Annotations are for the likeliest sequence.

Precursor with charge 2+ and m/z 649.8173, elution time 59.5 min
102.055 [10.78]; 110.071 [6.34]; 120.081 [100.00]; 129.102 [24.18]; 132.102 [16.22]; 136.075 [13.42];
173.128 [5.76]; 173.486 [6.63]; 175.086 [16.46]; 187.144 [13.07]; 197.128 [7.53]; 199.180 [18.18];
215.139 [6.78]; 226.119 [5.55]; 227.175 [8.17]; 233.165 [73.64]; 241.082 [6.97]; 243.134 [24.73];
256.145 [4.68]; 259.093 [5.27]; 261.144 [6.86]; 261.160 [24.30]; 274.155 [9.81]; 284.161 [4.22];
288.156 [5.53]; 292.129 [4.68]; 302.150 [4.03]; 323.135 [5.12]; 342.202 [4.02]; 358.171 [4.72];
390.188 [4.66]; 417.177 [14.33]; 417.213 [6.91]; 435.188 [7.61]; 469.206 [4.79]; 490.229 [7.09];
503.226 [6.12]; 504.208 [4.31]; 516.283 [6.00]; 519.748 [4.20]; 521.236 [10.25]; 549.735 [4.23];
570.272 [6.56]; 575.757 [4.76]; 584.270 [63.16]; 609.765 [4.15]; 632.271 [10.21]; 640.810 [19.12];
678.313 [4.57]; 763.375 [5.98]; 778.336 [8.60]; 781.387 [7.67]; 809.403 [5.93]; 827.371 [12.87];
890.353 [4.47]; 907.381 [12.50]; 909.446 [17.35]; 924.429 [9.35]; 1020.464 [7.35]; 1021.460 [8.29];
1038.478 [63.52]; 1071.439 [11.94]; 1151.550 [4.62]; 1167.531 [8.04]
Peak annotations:
102.055: imm(E)
120.081: imm(F)
132.102: y1
136.075: imm(Y)
233.165: a2
241.082: internal EE-H2O
243.134: y2-H2O
259.093: internal EE
261.144: y2
261.160: b2
292.129: internal YQ
358.171: internal NDK
390.188: y3
490.229: b4
519.748: b8^2
521.236: internal NDKY
575.757: b9-NH3^2
584.270: b9^2
640.810: prec-H2O^2
763.375: b6-H2O
781.387: b6
809.403: y6
909.446: b7
924.429: y7
1021.460: b8-NH3
1151.550: y9
1167.531: b9
Leading candidate: FLNDKYQEEL
Estimated confidence: 99%
Modifications: none
Elemental formula: C59H87N13O20
Error: +0.8 ppm
Intensity explained: 57%
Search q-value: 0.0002
Taxon: Homo sapiens
Neutral mass: 1297.620 Da
Residues whose order the peaks leave open: K5-Y6

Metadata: The analysed material came from Homo sapiens. Sample details: run type: fraction series; strain: SK-N-MC expressing HLA-A*02:01; material: cells; health: Ewing sarcoma; treatment: interferon gamma; dose: 100 IU/mL; time: 24 h; extract: HLA class I peptides (bb7.2 immunoprecipitation); fraction: 9. There was no protease digestion in this experiment. Spectra were recorded on Orbitrap Fusion using HCD fragmentation.